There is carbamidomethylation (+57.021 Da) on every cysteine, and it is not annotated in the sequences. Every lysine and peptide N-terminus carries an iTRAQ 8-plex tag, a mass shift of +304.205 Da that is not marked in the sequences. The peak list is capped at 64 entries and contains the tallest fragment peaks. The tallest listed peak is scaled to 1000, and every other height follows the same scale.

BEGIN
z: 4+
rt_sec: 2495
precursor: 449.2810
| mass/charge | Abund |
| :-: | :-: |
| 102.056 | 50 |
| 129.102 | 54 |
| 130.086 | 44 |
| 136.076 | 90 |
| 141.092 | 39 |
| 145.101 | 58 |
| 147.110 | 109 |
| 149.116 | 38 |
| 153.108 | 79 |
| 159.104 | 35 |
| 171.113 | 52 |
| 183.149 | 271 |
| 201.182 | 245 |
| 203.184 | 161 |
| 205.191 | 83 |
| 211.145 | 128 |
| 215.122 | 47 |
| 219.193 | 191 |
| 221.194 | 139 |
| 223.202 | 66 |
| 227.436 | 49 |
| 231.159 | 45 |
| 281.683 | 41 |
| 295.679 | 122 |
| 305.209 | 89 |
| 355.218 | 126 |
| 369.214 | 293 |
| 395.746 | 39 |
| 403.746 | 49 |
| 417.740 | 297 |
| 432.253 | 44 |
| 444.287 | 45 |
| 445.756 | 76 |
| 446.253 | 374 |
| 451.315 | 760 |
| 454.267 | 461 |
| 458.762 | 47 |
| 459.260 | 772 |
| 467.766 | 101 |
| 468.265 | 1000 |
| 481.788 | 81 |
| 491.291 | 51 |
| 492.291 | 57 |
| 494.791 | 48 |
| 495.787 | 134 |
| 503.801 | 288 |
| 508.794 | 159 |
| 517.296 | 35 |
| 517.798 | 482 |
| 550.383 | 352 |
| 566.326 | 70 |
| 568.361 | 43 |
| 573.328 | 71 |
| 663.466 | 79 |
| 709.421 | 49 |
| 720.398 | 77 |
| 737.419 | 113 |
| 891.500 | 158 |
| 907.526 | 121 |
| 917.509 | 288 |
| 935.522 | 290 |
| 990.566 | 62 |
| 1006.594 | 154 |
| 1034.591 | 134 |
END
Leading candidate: REFPTVPLVK
Confidence in the match: 0.99
Modified residues: only the fixed ones
Chemical formula: C70[13C]14H140N20[15N]2O20
Precursor error: -4.2 ppm
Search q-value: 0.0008
Protein match: UTP--glucose-1-phosphate uridylyltransferase (UGP2, A0A8C2QV41)
Protein's organism: Capra hircus
Peak annotations: b5++ at 468.265, b5-H2O++ at 459.260, y1+ at 451.315, b6++ at 517.798, y2+ at 550.383, b4++ at 417.740, b3++ at 369.214, b5+ at 935.522, b5-H2O+ at 917.509, PL-CO internal at 183.149, b6-H2O++ at 508.794, a6+ at 1006.594, b6+ at 1034.591, PL internal at 211.145, b2++ at 295.679, a5+ at 907.526, b3+ at 737.419, cleaved tag at 305.209, y3+ at 663.466, b3-NH3+ at 720.398, b2-NH3+ at 573.328, b7++ at 566.326, imm. E at 102.056, a3+ at 709.421, b1++ at 231.159

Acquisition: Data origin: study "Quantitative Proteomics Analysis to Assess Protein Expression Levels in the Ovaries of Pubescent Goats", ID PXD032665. The sample originates from Capra hircus. Recorded for this sample: strain: Anhui white goat; material: ovary; itraq mix: prepubertal and pubertal ovaries. Proteins were cut into peptides with trypsin. Spectra from Q Exactive HF.